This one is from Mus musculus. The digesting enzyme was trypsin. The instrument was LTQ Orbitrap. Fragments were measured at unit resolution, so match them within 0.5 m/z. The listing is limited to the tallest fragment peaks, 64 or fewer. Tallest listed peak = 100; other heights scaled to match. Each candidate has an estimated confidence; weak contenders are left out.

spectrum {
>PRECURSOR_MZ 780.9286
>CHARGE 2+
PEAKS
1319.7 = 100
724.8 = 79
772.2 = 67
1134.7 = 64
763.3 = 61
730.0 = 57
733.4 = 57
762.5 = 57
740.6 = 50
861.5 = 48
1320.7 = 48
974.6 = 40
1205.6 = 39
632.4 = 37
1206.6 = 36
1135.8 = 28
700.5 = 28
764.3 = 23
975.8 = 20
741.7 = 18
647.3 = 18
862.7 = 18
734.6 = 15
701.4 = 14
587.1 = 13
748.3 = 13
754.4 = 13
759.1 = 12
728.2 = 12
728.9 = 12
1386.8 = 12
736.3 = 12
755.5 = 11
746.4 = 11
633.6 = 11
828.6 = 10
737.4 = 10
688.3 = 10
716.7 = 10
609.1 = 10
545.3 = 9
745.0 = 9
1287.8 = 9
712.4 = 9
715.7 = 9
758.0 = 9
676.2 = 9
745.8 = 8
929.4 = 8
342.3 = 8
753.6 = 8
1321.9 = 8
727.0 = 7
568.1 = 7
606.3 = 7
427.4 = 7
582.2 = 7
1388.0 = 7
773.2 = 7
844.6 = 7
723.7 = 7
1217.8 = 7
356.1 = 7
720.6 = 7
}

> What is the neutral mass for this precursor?
Using (m/z − 1.00728) × 2, the mass is 1559.843 Da.

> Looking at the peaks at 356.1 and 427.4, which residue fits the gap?
The match is alanine (A): gap 71.3, residue mass 71.0.

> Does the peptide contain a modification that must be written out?
Yes, the following: carbamidomethylation on C5.

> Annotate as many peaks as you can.
545.3: y5
632.4: y6 +S
733.4: y7 +T
861.5: y8 +Q
974.6: y9 +L
1134.7: y10 +C(+57.02)
568.1: y10^2+
1205.6: y11 +A
1319.7: y12 +N
724.8: y13^2+ +K
356.1: b3 +IKN
427.4: b4 +A
700.5: b6 +C(+57.02)L
828.6: b7 +Q
929.4: b8 +T
1287.8: b12
1386.8: b13 +V
772.2: precursor-18^2+
633.6: y6 M+1
701.4: b6 M+1
734.6: y7 M+1
862.7: y8 M+1
975.8: y9 M+1
1135.8: y10 M+1
1206.6: y11 M+1
1320.7: y12 M+1
1388.0: b13 M+1

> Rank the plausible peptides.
{"IKNAC(+57.02)LQTSSLAVR": 0.99}

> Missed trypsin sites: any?
Missed sites: 1, after K2.

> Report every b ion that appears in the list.
b3, b4, b6, b7, b8, b12 and b13.